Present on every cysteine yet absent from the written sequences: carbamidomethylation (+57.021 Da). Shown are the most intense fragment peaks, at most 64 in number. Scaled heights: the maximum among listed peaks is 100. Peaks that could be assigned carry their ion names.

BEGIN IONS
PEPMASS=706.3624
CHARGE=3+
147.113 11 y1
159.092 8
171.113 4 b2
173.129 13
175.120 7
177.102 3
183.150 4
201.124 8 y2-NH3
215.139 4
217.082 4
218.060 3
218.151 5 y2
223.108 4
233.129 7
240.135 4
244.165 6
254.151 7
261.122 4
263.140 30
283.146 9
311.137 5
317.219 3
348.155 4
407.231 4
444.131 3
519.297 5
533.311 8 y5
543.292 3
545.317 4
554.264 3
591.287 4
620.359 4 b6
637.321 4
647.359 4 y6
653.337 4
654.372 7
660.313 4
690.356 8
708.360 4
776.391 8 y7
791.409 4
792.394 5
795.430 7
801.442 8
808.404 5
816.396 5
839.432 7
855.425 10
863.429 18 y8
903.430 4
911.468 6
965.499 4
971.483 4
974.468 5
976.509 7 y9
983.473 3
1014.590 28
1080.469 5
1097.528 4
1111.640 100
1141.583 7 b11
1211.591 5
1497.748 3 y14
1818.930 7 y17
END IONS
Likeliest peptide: GIQALHPGYGFLSENPAFAK, probability 99%
Modifications: none; Theoretical neutral mass: 2116.0742 Da; Intensity explained: 19%; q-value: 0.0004; Source protein: Uncharacterized protein (SMACR_01282, A0A8S8ZXI4); Residues: 122-141; Specificity: one end was not made by the enzyme; Order not shown by the fragments: G1-I2, A4-H6, P7-F11, P16-F18

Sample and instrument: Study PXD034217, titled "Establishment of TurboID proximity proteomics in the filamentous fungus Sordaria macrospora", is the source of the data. The sample was obtained from Sordaria macrospora. The sample: material: mycelium; medium: Sordaria Westergaard's medium with 50 nM biotin and 40 mg/L arginine; time: 4 days growth; treatment: biotin boost 10 µM, 30 min; extract: biotin affinity purification (Strep-Tactin). Enzyme: trypsin. The mass spectrometer was Q Exactive HF. The peak lists were processed by MaxQuant, which moves fragments of known charge to their 1+ m/z.